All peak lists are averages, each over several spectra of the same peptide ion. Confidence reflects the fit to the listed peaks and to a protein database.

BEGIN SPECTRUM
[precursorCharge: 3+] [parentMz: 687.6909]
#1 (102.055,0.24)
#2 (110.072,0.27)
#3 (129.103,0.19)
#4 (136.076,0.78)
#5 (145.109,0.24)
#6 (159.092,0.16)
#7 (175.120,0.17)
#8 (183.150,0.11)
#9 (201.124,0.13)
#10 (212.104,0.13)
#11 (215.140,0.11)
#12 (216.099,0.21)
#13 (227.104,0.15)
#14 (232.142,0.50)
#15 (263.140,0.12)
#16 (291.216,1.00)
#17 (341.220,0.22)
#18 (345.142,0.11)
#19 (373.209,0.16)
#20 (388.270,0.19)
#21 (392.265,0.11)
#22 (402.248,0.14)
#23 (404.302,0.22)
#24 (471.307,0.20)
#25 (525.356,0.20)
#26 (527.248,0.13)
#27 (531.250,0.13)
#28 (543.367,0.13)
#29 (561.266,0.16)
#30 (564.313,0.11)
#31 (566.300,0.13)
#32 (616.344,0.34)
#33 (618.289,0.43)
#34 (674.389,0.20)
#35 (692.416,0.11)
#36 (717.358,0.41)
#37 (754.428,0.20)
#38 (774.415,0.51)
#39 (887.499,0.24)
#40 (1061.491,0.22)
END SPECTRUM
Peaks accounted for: 102.06 = immonium E, 145.11 = tag ion, 175.12 = y1, 216.10 = internal SAG, 232.14 = y2, 341.22 = internal AGLV, 345.14 = internal SQE, 561.27 = b4, 616.34 = y6, 618.29 = b5, 717.36 = b6, 774.42 = y8, 887.50 = y9, 1061.49 = b9
Top candidate: [iTRAQ4plex]-DTAEGVSQELISAGLVDGR (almost certain)
PTMs: an iTRAQ 4-plex tag on the N-terminus
Molecular formula: C83[13C]3H145N24[15N]O33
Explained intensity: 42%
Cleavages seen: 9 of 18
Stretches of unproven order: D1-E4, S7-E9, S12-A13, G14-D17

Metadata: The sample comes from Plasmodium falciparum. Fragmentation | HCD.